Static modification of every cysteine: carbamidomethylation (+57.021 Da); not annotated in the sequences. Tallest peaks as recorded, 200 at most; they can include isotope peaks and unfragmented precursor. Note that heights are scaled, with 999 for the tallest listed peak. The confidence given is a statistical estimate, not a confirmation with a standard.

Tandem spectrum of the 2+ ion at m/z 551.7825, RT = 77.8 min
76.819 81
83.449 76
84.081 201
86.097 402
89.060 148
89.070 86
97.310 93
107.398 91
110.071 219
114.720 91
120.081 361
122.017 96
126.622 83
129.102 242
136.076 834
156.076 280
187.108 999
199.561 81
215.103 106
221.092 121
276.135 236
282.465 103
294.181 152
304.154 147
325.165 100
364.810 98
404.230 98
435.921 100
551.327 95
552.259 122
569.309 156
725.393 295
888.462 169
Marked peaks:
- 294.181: y2
- 569.309: y4
- 725.393: y6
- 888.462: y7
- 215.103: b2
- 129.102: y1-H2O
- 404.230: y3-H2O
- 187.108: a2
- 221.092: internal YG
- 276.135: internal FQ
- 84.081: imm K-NH3
- 120.081: imm F
- 136.076: imm Y
Matches:
1. DVYGVFQFK	99%
Modified residues: none | Elemental formula: C54H75N11O14 | Calculated mass: 1101.5495 Da | Error: +0.9 ppm | Intensity explained: 60% | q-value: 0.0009 | Organism: Homo sapiens | Precursor neutral mass: 1101.550 Da | Specificity: one end was not made by the enzyme | Stretches of unproven order: D1-V2, G4-V5, F6-Q7, F8-K9

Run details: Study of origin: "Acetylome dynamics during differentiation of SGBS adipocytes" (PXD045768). The sample was obtained from Homo sapiens. Enzyme used for proteolysis: trypsin. Instrument = Q Exactive HF.